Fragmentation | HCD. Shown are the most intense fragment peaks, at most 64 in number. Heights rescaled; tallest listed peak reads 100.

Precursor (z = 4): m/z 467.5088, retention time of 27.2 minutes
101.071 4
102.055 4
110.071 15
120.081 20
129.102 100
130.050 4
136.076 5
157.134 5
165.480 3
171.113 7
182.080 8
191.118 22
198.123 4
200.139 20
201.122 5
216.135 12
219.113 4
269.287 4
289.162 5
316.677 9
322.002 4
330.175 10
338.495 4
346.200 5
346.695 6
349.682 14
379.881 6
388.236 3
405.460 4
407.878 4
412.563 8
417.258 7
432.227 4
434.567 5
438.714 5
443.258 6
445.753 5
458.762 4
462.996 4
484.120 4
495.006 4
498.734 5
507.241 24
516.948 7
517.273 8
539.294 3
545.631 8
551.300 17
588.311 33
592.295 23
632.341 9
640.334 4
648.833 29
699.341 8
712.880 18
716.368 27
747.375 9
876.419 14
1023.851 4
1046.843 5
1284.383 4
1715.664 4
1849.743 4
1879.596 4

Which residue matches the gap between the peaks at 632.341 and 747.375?
gap=115.034; residue=aspartate (D); residue mass=115.027

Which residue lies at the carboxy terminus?
Lysine (K)

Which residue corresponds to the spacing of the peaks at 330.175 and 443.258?
They sit 113.083 apart, and that matches leucine or isoleucine (L/I) (residue mass 113.084).

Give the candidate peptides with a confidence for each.
#1 SKNIKLGIHEDSQNRK: 0.99

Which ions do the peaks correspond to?
417.258 → y3
632.341 → y5
316.677 → y5^2
747.375 → y6
876.419 → y7
438.714 → y7^2
507.241 → y8^2
338.495 → y8^3
592.295 → y10^2
648.833 → y11^2
712.880 → y12^2
551.300 → y14^3
445.753 → y15^4
216.135 → b2
330.175 → b3
443.258 → b4
412.563 → b11^3
129.102 → y1-H2O
498.734 → y8-NH3^2
640.334 → y11-NH3^2
198.123 → b2-H2O
101.071 → imm Q
102.055 → imm E
110.071 → imm H